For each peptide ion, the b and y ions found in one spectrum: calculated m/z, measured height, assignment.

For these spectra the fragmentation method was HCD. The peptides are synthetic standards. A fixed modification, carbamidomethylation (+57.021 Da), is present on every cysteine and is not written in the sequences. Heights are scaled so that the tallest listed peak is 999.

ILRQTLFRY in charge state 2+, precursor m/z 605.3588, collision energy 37
182.08	479	y1
227.18	251	b2
306.70	78	b5 2+
338.18	156	y2
383.28	418	b3
485.25	230	y3
492.27	134	y7 2+
511.34	128	b4
514.82	400	b8 2+
548.82	161	y8 2+
598.33	206	y4
612.38	470	b5
699.38	580	y5
725.47	866	b6
827.44	999	y6
872.54	658	b7

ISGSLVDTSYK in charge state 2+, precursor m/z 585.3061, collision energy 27
147.11	35	y1
201.12	643	b2
258.14	51	b3
310.18	41	y2
345.18	170	b4
356.68	3	y6 2+
397.21	69	y3
413.22	22	y7 2+
456.74	12	y8 2+
458.26	50	b5
485.25	10	y9 2+
498.26	164	y4
528.76	37	y10 2+
557.33	21	b6
613.28	300	y5
672.36	8	b7
712.35	457	y6
825.44	228	y7
860.44	2	b9
912.47	130	y8
969.49	963	y9
1056.52	999	y10

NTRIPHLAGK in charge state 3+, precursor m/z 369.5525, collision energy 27
147.11	157	y1
186.60	31	b3 2+
194.63	19	y4 2+
204.13	327	y2
216.10	17	b2
243.15	54	b4 2+
263.16	35	y5 2+
275.17	455	y3
291.67	100	b5 2+
311.69	142	y6 2+
360.20	999	b6 2+
368.23	22	y7 2+
372.20	248	b3
388.26	594	y4
416.74	239	b7 2+
446.28	82	y8 2+
452.26	154	b8 2+
480.77	175	b9 2+
485.28	505	b4
496.80	192	y9 2+
525.31	154	y5
582.34	94	b5
622.37	84	y6
719.39	274	b6
832.48	5	b7

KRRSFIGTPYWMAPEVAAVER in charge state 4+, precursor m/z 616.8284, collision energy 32
175.12	338	y1
304.16	43	y2
403.23	94	y3
435.74	745	y8 2+
464.92	56	b11 3+
471.26	51	y9 2+
473.78	57	b8 2+
474.27	254	y4
508.60	24	b12 3+
532.28	46	b13 3+
545.30	421	y5
603.84	920	b10 2+
644.37	437	y6
696.88	999	b11 2+
762.40	630	b12 2+
773.42	250	y7
797.92	568	b13 2+
870.47	825	y8
910.97	159	b15 2+
941.51	131	y9
1072.55	41	y10

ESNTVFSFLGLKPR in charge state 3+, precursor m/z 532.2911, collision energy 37
175.12	270	y1
272.17	189	y2
285.69	95	y5 2+
342.23	169	y6 2+
400.27	214	y3
415.77	146	y7 2+
459.28	198	y8 2+
513.35	139	y4
532.82	236	y9 2+
570.37	999	y5
582.35	88	y10 2+
683.46	448	y6
830.52	268	y7
917.56	414	y8
1064.63	173	y9

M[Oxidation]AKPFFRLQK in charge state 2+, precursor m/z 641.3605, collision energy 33
147.11	86	y1
219.08	204	b2
275.17	15	y2
347.17	51	b3
388.26	10	y3
447.74	9	b7 2+
468.28	88	y7 2+
504.28	6	b8 2+
532.32	103	y8 2+
544.36	23	y4
567.84	14	y9 2+
568.31	25	b9 2+
591.30	6	b5
691.42	30	y5
738.36	7	b6
838.49	48	y6
935.55	999	y7
1007.55	7	b8
1063.64	58	y8
1134.68	17	y9

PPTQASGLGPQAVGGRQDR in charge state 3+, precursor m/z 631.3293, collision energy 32
175.12	49	y1
195.11	7	b2
296.16	7	b3
344.68	3	y6 2+
424.22	12	b4
493.76	3	y9 2+
495.26	8	b5
542.29	6	y10 2+
570.80	28	y11 2+
627.34	8	y12 2+
631.33	999	y5
639.31	5	b7
655.85	27	y13 2+
688.35	7	y6
699.37	53	y14 2+
734.88	58	y15 2+
752.39	8	b8
798.91	36	y16 2+
809.42	8	b9
849.44	40	y17 2+
859.43	17	b18 2+
897.96	42	y18 2+

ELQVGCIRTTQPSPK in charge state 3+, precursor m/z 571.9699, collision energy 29
147.11	23	y1
214.63	5	y4 2+
243.13	33	b2
244.17	113	y2
331.20	7	y3
371.19	35	b3
428.25	49	y4
457.76	29	y8 2+
470.26	6	b4
514.30	39	y9 2+
556.31	5	y5
594.31	53	y10 2+
622.82	999	y11 2+
657.36	7	y6
672.36	665	y12 2+
736.39	435	y13 2+
758.40	14	y7
956.50	29	b8
1244.64	5	y11

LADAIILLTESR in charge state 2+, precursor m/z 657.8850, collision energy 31
175.12	274	y1
185.13	345	b2
262.15	119	y2
300.16	556	b3
371.19	527	b4
391.19	78	y3
484.28	300	b5
492.24	251	y4
597.36	118	b6
605.33	482	y5
718.41	679	y6
831.49	999	y7
944.58	295	y8
1015.61	73	y9
1130.64	227	y10

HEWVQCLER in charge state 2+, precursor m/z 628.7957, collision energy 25
175.12	90	y1
267.11	933	b2
304.16	25	y2
402.71	6	y6 2+
417.25	18	y3
420.68	5	b6 2+
453.19	166	b3
495.74	5	y7 2+
552.26	109	b4
560.27	32	y8 2+
577.28	78	y4
680.32	39	b5
705.33	215	y5
804.40	252	y6
840.35	12	b6
953.43	18	b7
990.48	999	y7
1082.47	47	b8
1119.53	362	y8

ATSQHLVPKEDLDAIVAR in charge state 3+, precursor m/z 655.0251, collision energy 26
173.09	174	b2
175.12	172	y1
345.22	181	y3
458.31	169	y4
529.35	237	y5
565.31	127	y10 2+
603.81	263	b11 2+
613.84	974	y11 2+
638.33	394	b6
644.37	443	y6
663.37	424	y12 2+
717.86	169	b13 2+
719.92	331	y13 2+
737.39	999	b7
753.38	161	b14 2+
757.46	225	y7
788.45	468	y14 2+
872.48	224	y8
895.99	379	y16 2+
1001.53	258	y9
1226.67	97	y11

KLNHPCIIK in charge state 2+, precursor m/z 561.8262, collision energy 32
147.11	497	y1
242.19	103	b2
260.20	320	y2
356.23	76	b3
373.28	68	y3
375.69	404	b6 2+
384.22	33	y6 2+
432.23	449	b7 2+
441.24	174	y7 2+
488.77	162	b8 2+
493.29	472	b4
497.78	195	y8 2+
630.36	999	y5
750.37	113	b6
767.42	223	y6
863.46	541	b7
881.47	465	y7
976.54	425	b8
994.55	322	y8

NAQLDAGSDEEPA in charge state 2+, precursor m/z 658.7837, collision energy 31
186.09	26	b2
187.11	999	y2
314.15	125	b3
316.15	10	y3
427.23	39	b4
542.26	33	b5
560.22	5	y5
613.29	30	b6
757.35	14	b8
872.37	15	b9
1001.42	23	b10
1130.46	18	b11
1202.52	5	y12

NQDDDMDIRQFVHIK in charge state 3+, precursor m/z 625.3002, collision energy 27
147.11	70	y1
243.11	138	b2
260.20	54	y2
397.26	20	y3
464.28	25	y7 2+
520.82	420	y8 2+
578.34	120	y9 2+
643.86	133	y10 2+
701.37	115	y11 2+
758.88	300	y12 2+
807.85	53	b13 2+
816.40	999	y13 2+